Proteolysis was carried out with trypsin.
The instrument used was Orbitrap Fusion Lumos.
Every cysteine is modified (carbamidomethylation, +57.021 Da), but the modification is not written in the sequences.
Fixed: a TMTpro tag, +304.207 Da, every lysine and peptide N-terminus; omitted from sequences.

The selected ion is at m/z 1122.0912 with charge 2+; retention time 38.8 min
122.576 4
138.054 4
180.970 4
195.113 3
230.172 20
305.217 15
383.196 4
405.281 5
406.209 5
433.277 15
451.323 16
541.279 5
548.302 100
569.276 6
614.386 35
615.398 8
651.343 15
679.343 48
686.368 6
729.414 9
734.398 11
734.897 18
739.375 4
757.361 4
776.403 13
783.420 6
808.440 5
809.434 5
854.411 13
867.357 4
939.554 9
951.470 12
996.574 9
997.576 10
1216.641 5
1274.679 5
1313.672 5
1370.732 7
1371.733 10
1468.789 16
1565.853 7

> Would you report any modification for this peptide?
The answer is no.

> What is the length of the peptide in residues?
Peptide length = 15 residues.

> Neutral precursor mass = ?
2242.168 Da [(m/z − 1.00728) × 2].

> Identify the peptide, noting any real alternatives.
QDMPPPGGYGPIDYK (99%)

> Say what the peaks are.
m/z 195.113: internal PP
m/z 305.217: cleaved tag
m/z 383.196: internal GPID
m/z 405.281: a1
m/z 406.209: internal PPPGG
m/z 433.277: b1
m/z 451.323: y1
m/z 548.302: b2
m/z 569.276: internal PPPGGY
m/z 614.386: y2
m/z 651.343: a3
m/z 679.343: b3
m/z 729.414: y3
m/z 734.398: y11 2+
m/z 734.897: y11 2+ M+1
m/z 776.403: b4
m/z 939.554: y5
m/z 996.574: y6
m/z 997.576: y6 M+1
m/z 1370.732: y10
m/z 1371.733: y10 M+1

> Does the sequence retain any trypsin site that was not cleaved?
No.